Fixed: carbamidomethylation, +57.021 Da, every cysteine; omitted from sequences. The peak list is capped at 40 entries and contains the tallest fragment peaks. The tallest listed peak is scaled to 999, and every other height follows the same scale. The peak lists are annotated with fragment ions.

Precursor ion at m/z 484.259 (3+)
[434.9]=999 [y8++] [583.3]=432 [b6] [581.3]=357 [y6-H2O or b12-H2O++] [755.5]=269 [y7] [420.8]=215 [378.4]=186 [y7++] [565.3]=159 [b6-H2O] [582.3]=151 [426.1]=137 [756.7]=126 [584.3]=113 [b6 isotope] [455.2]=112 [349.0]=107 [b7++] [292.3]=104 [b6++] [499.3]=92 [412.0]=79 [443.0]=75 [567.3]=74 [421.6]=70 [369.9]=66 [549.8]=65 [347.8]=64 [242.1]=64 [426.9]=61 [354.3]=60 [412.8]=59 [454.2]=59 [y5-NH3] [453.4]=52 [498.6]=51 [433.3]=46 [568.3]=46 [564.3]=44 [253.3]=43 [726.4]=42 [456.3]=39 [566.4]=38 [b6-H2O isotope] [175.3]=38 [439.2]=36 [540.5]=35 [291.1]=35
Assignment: [-17.0265]-QNGSGRIRQAAGPR
Confidence in the match: tentative
Observed mass: 1449.755 Da

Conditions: The sample analysed here came from Homo sapiens. Sample details: strain: 38HK (HPV38 E6/E7-transformed keratinocytes); material: nuclear protein extract; extract: tandem affinity purification (IgG then calmodulin). The protease here was trypsin. These are CID spectra acquired on LTQ Orbitrap Elite. Fragments were measured at unit resolution, so match them within 0.5 m/z.